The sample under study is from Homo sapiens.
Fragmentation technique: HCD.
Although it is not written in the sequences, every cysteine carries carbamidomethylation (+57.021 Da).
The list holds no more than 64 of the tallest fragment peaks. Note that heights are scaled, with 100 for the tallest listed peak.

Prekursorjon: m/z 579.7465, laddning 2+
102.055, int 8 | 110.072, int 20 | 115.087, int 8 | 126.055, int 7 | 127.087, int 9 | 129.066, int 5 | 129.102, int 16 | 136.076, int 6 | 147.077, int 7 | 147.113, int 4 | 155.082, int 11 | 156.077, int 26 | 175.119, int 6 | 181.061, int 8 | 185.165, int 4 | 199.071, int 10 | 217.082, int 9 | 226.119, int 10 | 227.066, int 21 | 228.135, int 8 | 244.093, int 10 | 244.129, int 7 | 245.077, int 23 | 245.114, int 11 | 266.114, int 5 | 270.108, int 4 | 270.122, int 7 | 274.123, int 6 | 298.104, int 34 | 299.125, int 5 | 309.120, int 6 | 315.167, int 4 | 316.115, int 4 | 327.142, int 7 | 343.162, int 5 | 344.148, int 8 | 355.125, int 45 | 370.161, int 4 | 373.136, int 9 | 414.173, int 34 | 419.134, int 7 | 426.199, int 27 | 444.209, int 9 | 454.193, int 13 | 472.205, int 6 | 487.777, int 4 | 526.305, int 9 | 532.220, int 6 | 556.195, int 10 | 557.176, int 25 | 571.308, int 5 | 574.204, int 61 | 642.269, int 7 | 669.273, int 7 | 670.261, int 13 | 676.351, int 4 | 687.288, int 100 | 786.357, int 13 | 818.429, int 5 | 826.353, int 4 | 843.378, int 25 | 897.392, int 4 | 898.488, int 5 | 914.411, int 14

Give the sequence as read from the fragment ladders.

Precursor record: m/z 579.7465 | charge 2+ | neutral mass 1157.478 Da.

y series, read from the C-terminus, starting from water plus a proton (19.018):
y1 156.077: +137.059 = H
y2 270.122: +114.045 = N
y3 327.142: +57.020 = G
y4 414.173: +87.031 = S
y5 574.204: +160.031 = C(+57.02)
y6 687.288: +113.084 = L/I
y7 786.357: +99.069 = V
y8 843.378: +57.021 = G
y9 914.411: +71.033 = A
From the last y ion up to MH+: 244.07 = a mass that would fit D + E, or M(+15.99) + P

For the b series, read from the N-terminus and start from a proton (1.007):
b2 245.077: +244.070 = a mass that would fit D + E, or M(+15.99) + P
b3 316.115: +71.038 = A
b4 373.136: +57.021 = G
b5 472.205: +99.069 = V

That gives <244.070>AGVLCSGNH; these steps do not settle the rest. L stands for leucine or isoleucine, which have the same mass.

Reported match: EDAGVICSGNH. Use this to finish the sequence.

244.070 = ED (calculated 244.070)
Its calculated mass is 1157.477 Da, and the precursor gives 1157.478.

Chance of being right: 0.99
What each peak is: 687.29: y6, 574.20: y5, 355.13: b4-H2O, 414.17: y4, 298.10: b3-H2O, 156.08: y1, 843.38: y8, 557.18: y5-NH3, 245.08: b2, 227.07: b2-H2O, 110.07: imm(H), 914.41: y9, 670.26: y6-NH3, 454.19: b5-H2O, 786.36: y7, 244.09: int DAG, 556.20: y5-H2O, 373.14: b4, 217.08: a2, 444.21: a5, 102.06: a1, 228.14: int AGV, 344.15: y6 2+, 270.12: y2, 327.14: y3, 669.27: y6-H2O, 419.13: int CSGN, 472.21: b5, 274.12: int IC, 343.16: int DAGV, 129.07: int AG, 826.35: y8-NH3, 316.12: b3, 897.39: y9-NH3